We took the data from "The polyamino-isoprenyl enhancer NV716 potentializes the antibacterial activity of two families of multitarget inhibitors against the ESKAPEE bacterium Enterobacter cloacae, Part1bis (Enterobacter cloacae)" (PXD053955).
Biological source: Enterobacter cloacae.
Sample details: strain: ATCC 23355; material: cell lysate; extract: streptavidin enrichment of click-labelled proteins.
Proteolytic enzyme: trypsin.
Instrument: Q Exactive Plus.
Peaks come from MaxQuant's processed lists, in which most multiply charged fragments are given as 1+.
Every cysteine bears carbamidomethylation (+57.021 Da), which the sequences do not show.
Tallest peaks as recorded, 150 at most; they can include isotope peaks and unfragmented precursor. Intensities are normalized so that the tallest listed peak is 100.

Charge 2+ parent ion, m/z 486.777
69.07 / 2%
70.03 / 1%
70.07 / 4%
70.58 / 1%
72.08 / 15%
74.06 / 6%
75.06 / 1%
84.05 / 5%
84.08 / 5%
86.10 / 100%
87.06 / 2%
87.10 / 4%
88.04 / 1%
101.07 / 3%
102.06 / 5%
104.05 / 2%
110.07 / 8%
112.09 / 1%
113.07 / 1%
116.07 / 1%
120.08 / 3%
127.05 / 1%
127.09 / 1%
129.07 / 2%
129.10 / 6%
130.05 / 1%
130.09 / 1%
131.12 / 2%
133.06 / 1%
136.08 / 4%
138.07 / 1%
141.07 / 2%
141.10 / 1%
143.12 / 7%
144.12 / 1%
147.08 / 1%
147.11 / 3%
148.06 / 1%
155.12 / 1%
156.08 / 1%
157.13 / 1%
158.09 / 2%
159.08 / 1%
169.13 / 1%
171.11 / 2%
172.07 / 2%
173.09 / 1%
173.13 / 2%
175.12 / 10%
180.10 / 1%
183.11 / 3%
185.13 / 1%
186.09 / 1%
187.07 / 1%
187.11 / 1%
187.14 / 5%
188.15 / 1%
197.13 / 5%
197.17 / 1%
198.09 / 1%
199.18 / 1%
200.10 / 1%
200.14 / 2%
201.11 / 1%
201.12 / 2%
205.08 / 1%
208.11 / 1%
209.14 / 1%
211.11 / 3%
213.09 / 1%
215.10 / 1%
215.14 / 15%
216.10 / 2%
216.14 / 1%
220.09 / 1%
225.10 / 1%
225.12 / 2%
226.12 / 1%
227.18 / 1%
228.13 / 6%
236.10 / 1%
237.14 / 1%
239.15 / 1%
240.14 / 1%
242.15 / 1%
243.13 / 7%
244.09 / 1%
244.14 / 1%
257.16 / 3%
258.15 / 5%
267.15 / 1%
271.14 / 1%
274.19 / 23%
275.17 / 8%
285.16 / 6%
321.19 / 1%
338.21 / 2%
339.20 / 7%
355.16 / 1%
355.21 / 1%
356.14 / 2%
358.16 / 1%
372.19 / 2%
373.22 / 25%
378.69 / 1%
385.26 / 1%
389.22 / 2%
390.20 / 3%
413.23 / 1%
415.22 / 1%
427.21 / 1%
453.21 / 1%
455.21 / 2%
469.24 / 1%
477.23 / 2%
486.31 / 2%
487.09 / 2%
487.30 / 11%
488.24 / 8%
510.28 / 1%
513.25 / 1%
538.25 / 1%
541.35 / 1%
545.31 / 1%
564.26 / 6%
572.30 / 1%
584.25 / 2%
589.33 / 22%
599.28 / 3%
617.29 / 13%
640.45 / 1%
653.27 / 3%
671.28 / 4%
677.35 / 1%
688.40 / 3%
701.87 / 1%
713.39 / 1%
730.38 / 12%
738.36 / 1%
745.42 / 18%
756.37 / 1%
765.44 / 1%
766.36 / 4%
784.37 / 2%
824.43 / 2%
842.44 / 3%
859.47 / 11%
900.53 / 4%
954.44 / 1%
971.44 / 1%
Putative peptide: INGVTVDVR (confidence 0.99)
PTMs: none
Formula: C41H73N13O14
Monoisotopic mass: 971.5400 Da
Share of listed intensity explained: 48%
Cleavages seen: 7 of 8
Protein match: dCTP deaminase (dcd, A0A144MGC9)
Protein's organism: Enterobacter cloacae
Measured neutral mass: 971.539 Da
Fragment ions: 86.10 is Imm-L/I | 274.19 is y2 | 589.33 is y5 | 745.42 is y7 | 72.08 is Imm-V | 859.47 is y8 | 175.12 is y1 | 74.06 is Imm-T | 228.13 is b2 | 285.16 is b3 | 258.15 is int. GVT | 87.10 is Imm-L/I M+1 | 183.11 is int. VT-H2O | 257.16 is a3 | 211.11 is b2-NH3 | 842.44 is y8-NH3 | 688.40 is y6 | 201.12 is int. VT | 389.22 is y3 | 200.14 is a2 | 173.13 is int. VT-CO | 172.07 is int. NG | 87.06 is Imm-N | 158.09 is y1-NH3 | 372.19 is y3-NH3 | 267.15 is b3-H2O | 271.14 is int. NGV | 187.11 is int. VD-CO | 88.04 is Imm-D | 240.14 is int. GVT-H2O | 215.10 is int. VD | 112.09 is Imm-R-NH3 | 572.30 is y5-NH3 | 415.22 is int. VTVD